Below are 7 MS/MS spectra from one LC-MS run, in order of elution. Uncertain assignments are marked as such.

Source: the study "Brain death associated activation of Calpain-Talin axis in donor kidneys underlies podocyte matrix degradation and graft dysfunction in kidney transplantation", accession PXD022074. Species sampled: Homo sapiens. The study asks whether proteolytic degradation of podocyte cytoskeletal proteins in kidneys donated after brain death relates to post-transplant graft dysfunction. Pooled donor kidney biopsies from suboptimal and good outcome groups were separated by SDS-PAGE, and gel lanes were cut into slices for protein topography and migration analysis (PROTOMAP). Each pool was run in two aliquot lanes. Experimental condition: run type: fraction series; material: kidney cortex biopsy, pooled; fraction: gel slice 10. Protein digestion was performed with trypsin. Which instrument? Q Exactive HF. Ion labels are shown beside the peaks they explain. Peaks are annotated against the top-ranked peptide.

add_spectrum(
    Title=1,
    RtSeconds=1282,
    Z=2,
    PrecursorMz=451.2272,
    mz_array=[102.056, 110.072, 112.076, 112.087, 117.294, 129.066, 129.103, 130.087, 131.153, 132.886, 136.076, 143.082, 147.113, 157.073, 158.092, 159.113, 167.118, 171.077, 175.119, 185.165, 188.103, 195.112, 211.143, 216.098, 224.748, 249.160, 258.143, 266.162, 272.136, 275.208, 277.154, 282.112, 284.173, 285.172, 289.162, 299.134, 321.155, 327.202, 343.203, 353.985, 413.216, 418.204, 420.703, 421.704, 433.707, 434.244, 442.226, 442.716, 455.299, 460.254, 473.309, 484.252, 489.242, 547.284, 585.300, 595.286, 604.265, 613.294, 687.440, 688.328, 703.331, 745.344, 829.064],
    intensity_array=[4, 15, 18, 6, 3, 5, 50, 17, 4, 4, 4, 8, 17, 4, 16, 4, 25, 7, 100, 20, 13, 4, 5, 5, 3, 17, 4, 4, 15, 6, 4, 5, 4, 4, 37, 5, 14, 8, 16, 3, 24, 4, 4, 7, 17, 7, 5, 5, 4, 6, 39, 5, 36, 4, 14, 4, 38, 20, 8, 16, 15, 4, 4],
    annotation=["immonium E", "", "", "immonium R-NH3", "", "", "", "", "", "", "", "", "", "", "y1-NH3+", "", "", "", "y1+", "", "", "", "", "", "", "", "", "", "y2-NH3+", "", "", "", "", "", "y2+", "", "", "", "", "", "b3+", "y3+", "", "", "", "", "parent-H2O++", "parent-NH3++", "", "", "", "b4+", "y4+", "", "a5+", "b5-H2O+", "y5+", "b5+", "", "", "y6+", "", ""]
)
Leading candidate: (+42.01)-RVDAENR
Certainty: strong, 90%
Precursor mass error: -1.7 ppm; Intensity explained: 44%; Neutral mass: 900.440 Da

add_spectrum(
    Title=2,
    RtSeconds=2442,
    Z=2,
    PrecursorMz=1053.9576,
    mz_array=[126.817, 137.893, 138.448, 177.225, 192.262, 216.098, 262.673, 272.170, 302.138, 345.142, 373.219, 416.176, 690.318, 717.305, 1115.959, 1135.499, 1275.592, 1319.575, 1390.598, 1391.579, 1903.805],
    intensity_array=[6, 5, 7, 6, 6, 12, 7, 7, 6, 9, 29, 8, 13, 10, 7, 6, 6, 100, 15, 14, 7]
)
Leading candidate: no confident match
Neutral mass: 2105.901 Da

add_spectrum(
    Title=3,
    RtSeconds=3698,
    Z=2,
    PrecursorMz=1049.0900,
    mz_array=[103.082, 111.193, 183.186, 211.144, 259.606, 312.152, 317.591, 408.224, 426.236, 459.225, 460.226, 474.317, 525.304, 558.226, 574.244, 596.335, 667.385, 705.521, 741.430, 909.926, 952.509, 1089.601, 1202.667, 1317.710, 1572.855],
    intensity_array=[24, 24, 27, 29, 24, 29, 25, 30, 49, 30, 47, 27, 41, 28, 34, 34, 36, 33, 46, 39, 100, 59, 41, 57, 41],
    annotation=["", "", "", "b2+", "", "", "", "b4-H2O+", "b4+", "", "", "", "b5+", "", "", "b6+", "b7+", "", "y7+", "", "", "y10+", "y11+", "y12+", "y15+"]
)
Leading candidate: (+26.02)-IASQVAALDLGYKPGVEAIR
Certainty: weak, 40%
Other possibilities: another sequence or form (weak, 60%)
Neutral mass: 2096.165 Da

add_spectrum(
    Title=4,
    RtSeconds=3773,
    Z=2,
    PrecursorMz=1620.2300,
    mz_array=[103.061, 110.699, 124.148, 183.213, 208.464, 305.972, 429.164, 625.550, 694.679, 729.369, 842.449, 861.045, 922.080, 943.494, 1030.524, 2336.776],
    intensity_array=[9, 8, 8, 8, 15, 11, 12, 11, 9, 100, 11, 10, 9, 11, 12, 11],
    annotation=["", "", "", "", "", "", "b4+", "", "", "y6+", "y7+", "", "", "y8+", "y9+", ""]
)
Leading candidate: TPDDFLNSVDEMDTGDTINQSTLPSQQNR selected as M+1
Certainty: weak, 50%
Other possibilities: another sequence or form (weak, 50%)
Neutral mass: 3238.445 Da (M+1 peak)

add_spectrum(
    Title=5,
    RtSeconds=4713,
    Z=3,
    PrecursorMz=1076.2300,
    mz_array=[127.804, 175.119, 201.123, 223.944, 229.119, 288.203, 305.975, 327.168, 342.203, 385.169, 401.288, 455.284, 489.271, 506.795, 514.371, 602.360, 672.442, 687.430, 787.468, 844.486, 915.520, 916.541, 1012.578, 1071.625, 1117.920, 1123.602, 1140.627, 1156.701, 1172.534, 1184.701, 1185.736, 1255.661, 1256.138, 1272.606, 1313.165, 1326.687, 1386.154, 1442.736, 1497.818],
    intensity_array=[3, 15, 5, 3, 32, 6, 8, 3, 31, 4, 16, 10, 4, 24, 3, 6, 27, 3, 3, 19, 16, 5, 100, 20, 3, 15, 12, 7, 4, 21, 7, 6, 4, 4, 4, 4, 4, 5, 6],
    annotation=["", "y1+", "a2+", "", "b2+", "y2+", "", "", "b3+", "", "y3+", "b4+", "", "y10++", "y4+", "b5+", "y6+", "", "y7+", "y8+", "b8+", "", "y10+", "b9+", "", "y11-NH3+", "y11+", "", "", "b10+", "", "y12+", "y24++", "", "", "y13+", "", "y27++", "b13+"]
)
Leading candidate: DLLLFLAERLPTDASEDADQPAGDSAILLR selected as M+1
Certainty: very strong, 99%
Intensity explained: 86%; Neutral mass: 3225.668 Da (M+1 peak)

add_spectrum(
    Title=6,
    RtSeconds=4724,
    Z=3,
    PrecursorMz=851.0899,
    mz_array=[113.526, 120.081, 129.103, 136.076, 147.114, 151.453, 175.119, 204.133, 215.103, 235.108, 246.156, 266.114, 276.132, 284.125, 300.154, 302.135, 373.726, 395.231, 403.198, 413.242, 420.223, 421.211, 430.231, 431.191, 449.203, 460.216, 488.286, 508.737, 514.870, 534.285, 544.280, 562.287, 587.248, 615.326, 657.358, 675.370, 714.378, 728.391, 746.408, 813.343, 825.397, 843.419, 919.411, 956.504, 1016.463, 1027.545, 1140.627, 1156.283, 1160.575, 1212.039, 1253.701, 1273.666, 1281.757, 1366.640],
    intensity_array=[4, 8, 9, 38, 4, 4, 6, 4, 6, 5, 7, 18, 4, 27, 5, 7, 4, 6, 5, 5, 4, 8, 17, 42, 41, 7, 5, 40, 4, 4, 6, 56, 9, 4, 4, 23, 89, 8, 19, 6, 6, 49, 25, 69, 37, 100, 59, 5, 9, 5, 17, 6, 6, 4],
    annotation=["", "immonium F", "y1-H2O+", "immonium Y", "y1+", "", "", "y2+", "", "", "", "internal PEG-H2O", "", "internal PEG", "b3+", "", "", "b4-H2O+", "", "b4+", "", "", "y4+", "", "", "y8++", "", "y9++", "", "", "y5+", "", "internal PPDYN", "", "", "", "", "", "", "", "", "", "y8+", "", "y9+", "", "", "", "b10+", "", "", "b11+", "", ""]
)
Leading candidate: (+42.01)-LGSLVDEFKELVYPPDYNPEGK
Certainty: very weak, 35%
Other possibilities: another sequence or form (moderate, 65%)
Neutral mass: 2550.248 Da

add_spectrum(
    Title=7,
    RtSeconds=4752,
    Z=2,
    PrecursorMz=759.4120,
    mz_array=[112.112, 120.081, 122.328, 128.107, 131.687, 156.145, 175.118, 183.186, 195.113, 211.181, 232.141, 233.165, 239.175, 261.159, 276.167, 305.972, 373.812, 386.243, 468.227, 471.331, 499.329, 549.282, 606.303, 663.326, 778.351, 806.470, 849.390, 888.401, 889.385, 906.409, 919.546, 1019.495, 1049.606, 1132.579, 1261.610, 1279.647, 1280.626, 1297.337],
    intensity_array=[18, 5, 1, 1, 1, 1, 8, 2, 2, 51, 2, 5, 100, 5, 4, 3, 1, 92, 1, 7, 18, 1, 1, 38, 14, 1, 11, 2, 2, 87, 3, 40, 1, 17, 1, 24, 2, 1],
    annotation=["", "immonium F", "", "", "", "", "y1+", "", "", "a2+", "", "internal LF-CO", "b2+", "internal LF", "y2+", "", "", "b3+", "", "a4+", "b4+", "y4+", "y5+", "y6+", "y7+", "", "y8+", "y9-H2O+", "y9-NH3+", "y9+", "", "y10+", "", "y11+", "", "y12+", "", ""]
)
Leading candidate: (+26.02)-VLFLLGADGGC(+57.02)ITR
Certainty: strong, 85%
Other possibilities: another sequence or form (very weak, 15%)
Precursor mass error: +1.5 ppm; Intensity explained: 92%; Neutral mass: 1516.809 Da